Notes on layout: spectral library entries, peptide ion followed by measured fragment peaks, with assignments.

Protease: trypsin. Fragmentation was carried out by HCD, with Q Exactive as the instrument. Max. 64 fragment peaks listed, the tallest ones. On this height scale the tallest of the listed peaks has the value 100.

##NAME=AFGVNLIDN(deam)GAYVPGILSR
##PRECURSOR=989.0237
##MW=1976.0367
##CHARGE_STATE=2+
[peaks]
120.081   20 (Imm-F)
126.091   48
129.102   24
136.075   7 (Imm-Y)
143.117   9
157.097   7
175.119   11 (y1)
191.117   14 (a2)
197.128   6
200.139   14
219.113   16 (b2)
228.134   18
242.149   13
261.156   7
270.180   14
271.139   13 (internal-GVN)
276.134   25 (b3)
299.171   40
325.187   36
326.169   16
327.203   7 (internal-VNL)
341.218   18 (internal-NLI)
344.197   8
347.207   15
353.181   57
370.208   34
375.233   10 (y3)
384.223   10 (internal-GVNL)
384.262   9
398.241   7
399.201   7
417.211   8 (internal-YVPG)
425.240   13
444.221   12
472.218   12 (b5-17)
475.285   16
489.246   7 (b5)
512.289   13
523.286   83
530.298   7
557.308   11
574.332   7 (a6)
585.300   13 (b6-17)
594.324   33
602.328   13 (b6)
622.356   8
625.369   11 (y6-17)
642.392   100 (y6)
651.344   36
741.462   14 (y7)
773.424   8
790.444   60
889.510   9
904.524   16 (y8)
975.554   11 (y9)
1018.553   9
1032.583   57 (y10)
1147.607   41 (y11)
1214.677   87
1262.635   65 (y12)
1375.719   25 (y13)
1384.778   7
1488.806   8 (y14)
1602.839   8
//
Probability correct: 99%